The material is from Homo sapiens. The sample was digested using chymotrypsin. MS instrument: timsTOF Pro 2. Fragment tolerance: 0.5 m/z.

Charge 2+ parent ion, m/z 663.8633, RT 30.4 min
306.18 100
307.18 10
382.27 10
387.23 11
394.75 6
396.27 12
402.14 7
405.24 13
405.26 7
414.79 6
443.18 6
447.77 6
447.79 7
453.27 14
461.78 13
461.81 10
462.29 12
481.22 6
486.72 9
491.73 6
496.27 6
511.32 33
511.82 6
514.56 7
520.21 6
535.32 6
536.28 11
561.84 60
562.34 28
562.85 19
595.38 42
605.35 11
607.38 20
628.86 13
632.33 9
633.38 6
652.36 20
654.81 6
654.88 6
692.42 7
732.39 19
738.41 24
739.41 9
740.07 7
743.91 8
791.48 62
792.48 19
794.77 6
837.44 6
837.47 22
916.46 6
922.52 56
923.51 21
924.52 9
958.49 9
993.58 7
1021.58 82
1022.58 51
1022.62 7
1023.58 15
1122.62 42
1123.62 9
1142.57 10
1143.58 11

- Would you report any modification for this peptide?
  Negative.

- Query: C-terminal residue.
  Tryptophan (W)

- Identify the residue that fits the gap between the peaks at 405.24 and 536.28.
  It works out to 131.04, which fits methionine (M) (residue mass 131.04).

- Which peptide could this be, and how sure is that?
  AIGKPQPVMVTW (prob. 99%)

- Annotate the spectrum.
  306.18 y2
387.23 y3-H2O
396.27 b8²⁺
405.24 y3
461.78 b9²⁺
511.32 b10²⁺
536.28 y4
561.84 b11²⁺
595.38 b6
654.81 parent-H2O²⁺
692.42 b7
732.39 y6
791.48 b8
792.48 b8 iso1
922.52 b9
923.51 b9 iso1
993.58 a10
1021.58 b10
1022.58 b10 iso1
1122.62 b11
1123.62 b11 iso1
1142.57 y10

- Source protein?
  Cell adhesion molecule 1 (CADM1, Q9BY67), residues 269 to 280.

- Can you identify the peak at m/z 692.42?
  m/z 692.42 is due to b7, that is, the first 7 residues (AIGKPQP), charge 1+.